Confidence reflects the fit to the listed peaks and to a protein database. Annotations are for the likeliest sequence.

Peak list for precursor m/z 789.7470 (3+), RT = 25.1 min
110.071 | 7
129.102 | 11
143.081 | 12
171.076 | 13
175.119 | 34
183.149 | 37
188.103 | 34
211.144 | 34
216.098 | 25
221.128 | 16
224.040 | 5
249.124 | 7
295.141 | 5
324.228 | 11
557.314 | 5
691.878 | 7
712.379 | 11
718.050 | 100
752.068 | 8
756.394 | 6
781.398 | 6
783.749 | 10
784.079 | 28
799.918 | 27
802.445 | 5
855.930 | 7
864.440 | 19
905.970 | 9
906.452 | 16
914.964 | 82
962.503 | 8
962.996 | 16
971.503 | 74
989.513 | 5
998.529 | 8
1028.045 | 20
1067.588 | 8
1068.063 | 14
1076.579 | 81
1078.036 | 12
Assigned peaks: 175.119 y1; 557.314 y4; 691.878 y11++; 756.394 y12++; 799.918 y13++; 864.440 y14++; 914.964 y15++; 971.503 y16++; 1028.045 y17++; 1076.579 y18++; 718.050 y18+++; 216.098 b2; 905.970 b16++; 855.930 y14-NH3++; 906.452 y15-NH3++; 962.503 y16-H2O++; 962.996 y16-NH3++; 1068.063 y18-NH3++; 295.141 b3-H2O; 188.103 a2; 783.749 prec-H2O+++; 784.079 prec-NH3+++; 183.149 int PI-CO; 211.144 int PI; 324.228 int PII
Best candidate: NTPIITESEVEQARIEPERR (very high)
Monoisotopic mass: 2366.2190 Da; Explained intensity: 84%; Cleavages seen: 10 of 19; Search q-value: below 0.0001; Protein match: SecDF P1 head subdomain domain-containing protein (Amuc_2142, B2UPS2); Residues: 43-62; Stretches of unproven order: N1-T2, V10-E16, P17-R19

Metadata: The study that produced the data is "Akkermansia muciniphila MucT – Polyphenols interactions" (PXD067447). This sample is of Akkermansia muciniphila ATCC BAA-835 origin. Sample conditions: strain: MucT (ATCC BAA-835); material: cells; medium: basal medium; treatment: vehicle control; time: 12 h. The proteins had been digested by trypsin. Acquisition details: instrument Orbitrap Exploris 480, fragmentation HCD.